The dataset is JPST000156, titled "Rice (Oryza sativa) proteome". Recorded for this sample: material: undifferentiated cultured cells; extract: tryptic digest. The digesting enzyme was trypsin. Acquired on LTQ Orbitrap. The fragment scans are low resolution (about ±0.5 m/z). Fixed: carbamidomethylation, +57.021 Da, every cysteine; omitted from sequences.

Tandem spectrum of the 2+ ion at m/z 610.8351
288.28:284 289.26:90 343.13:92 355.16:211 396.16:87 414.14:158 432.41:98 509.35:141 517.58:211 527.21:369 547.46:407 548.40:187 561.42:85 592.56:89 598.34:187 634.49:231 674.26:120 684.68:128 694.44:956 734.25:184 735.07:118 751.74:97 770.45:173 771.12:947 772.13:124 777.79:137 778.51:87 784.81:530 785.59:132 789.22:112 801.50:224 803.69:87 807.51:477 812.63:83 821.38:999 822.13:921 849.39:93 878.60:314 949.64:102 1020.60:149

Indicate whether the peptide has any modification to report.
No, there is none to report.

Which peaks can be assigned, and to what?
432.41,y4
547.46,y5
694.44,y6
807.51,y7
878.60,y8
949.64,y9
1020.60,y10
561.42,y11^2
343.13,b4
414.14,b5
527.21,b6
674.26,b7
396.16,b5-H2O
509.35,b6-H2O
548.40,y5 iso1

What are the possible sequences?
VTAAAIFDSVAR
Posterior probability: 0.99
Next best: none in contention

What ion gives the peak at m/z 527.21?
m/z 527.21 is labelled b6, which refers to the first 6 residues (VTAAAI), charge 1+.

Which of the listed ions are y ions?
y4, y5, y6, y7, y8, y9, y10 and y11.

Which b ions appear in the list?
b4, b5, b6 and b7.